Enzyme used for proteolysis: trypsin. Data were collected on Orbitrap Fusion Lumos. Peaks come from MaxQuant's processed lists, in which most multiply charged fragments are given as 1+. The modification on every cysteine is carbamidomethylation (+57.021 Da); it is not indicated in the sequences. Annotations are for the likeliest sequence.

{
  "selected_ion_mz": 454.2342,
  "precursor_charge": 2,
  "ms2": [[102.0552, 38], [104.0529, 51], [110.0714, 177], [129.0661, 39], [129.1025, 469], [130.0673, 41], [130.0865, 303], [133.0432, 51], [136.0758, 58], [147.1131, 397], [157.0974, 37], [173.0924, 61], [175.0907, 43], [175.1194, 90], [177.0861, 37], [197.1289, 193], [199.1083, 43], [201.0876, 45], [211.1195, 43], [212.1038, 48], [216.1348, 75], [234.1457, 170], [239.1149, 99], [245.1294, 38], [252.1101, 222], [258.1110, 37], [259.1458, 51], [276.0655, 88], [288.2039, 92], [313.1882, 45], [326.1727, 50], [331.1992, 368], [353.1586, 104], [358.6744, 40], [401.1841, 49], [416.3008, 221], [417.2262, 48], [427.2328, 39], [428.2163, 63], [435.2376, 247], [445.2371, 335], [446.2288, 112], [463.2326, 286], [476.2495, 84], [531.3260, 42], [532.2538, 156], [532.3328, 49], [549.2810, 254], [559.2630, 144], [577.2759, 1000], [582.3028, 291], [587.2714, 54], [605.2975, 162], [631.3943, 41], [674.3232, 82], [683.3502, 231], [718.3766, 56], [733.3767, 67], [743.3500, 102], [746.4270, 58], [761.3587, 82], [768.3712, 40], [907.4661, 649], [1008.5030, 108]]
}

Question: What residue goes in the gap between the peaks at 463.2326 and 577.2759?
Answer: The observed gap, 114.0433, agrees with the residue mass of asparagine (N), 114.0429.

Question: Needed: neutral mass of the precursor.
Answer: Using (m/z − 1.00728) × 2, the mass is 906.454 Da.

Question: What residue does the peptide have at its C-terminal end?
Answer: That is lysine (K).

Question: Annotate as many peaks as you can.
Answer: immonium H 110.0714, y1-H2O+ 129.1025, y1-NH3+ 130.0865, y1+ 147.1131, a2+ 197.1289, int. TH-CO 211.1195, int. NP 212.1038, y2-H2O+ 216.1348, y2+ 234.1457, int. TH 239.1149, int. HN 252.1101, y3-H2O+ 313.1882, b3+ 326.1727, y3+ 331.1992, int. THN 353.1586, y4-H2O+ 427.2328, y4-NH3+ 428.2163, a4+ 435.2376, b4+ 463.2326, a5+ 549.2810, b5-H2O+ 559.2630, b5+ 577.2759, y5+ 582.3028, b6+ 674.3232, y6+ 683.3502, b7-H2O+ 743.3500, b7+ 761.3587, precursor+ 907.4661

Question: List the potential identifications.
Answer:
1. [Gln->pyro-Glu]-QLTHNPSK - secure

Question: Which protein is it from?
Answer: Unconventional myosin-VIIa (MYO7A, Q13402, Homo sapiens), residues 1178 to 1185; it is shared, with other genes numbering 1.

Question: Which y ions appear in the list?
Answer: y1, y2, y3, y5 and y6.

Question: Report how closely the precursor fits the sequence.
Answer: Theoretical m/z 454.2352; mass error -2.3 ppm.

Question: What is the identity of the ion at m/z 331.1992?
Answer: m/z 331.1992, ion y3+, the last 3 residues (PSK), charge 1+.